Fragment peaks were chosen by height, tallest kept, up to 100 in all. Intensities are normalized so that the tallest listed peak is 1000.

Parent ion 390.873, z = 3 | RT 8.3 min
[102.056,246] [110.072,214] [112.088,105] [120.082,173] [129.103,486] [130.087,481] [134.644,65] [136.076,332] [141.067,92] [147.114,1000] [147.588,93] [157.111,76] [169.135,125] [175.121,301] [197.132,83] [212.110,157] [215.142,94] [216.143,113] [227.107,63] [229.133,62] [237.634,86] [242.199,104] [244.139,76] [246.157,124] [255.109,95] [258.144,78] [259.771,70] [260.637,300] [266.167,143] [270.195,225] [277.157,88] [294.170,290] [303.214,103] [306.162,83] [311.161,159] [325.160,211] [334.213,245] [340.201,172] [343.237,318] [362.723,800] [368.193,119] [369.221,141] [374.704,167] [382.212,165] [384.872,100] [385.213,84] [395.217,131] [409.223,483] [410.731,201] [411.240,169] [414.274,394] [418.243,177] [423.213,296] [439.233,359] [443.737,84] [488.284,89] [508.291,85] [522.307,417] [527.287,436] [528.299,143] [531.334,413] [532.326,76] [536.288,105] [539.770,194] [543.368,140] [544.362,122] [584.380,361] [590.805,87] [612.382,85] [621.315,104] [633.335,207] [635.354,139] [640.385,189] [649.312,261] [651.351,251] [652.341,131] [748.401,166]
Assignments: 175.121 y1, 246.157 y2, 409.223 y3, 522.307 y4, 651.351 y5, 748.401 y6, 374.704 y6 2+, 439.233 y7 2+, 294.170 b2, 147.588 b2 2+, 423.213 b3, 212.110 b3 2+, 260.637 b4 2+, 649.312 b5, 325.160 b5 2+, 157.111 y1-H2O, 229.133 y2-NH3, 633.335 y5-H2O, 395.217 a3, 621.315 a5, 384.872 precursor-H2O 3+, 102.056 imm(E), 110.072 imm(H), 112.088 imm(R-NH3), 136.076 imm(Y)
Top candidate: RHEPEIYAR - 99%
Chemical formula: C51H79N17O15
Theoretical neutral mass: 1169.5942 Da
Share of listed intensity explained: 35%
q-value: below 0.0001
Measured neutral mass: 1169.597 Da
Order taken from the database: R1-H2

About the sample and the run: organism=Acididesulfobacillus acetoxydans. The sample: strain: DSM 29876; material: cells; medium: anoxic basal medium with glycerol and yeast extract; time: mid-exponential phase; treatment: nitrate as electron acceptor (20 mM nitrate). enzyme=trypsin. Fragmentation: HCD; instrument: Orbitrap Exploris 480.